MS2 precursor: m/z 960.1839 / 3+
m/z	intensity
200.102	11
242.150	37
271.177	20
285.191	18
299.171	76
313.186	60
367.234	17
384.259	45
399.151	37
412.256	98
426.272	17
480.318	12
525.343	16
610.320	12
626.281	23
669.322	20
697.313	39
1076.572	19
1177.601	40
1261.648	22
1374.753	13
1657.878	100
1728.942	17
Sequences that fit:
#1 IGAAVIPGEDGGIAPSVLGGSHLSIFNTTK	fairly high, 90%
Modifications: none
Molecular formula: C128H208N34O41
Monoisotopic mass: 2877.5236 Da
Precursor mass error: +2.2 ppm
Bonds covered: 9 of 29
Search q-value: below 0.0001
From protein: Sugar ABC transporter substrate-binding protein (F6W70_13475, A0AAD3ZYE5)
Residues: 293-322
Observed mass: 2877.530 Da
Order not fixed by the main ion series: I1-A3, P7-I13, P15-V17, G19-I25, F26-K30
Peak assignments: 610.320 -> y5 | 1261.648 -> y12 | 1374.753 -> y13 | 1657.878 -> y16 | 1728.942 -> y17 | 1177.601 -> y24²⁺ | 242.150 -> b3 | 313.186 -> b4 | 412.256 -> b5 | 525.343 -> b6 | 285.191 -> a4 | 384.259 -> a5 | 200.102 -> int(GAA) | 299.171 -> int(GAAV) | 367.234 -> int(VIPG) | 399.151 -> int(PGED)

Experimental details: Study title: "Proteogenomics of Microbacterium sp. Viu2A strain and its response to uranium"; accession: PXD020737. Derived from Microbacterium sp. Recorded for this sample: strain: Viu2A. Protease: trypsin. What were the spectra measured on? Q Exactive HF.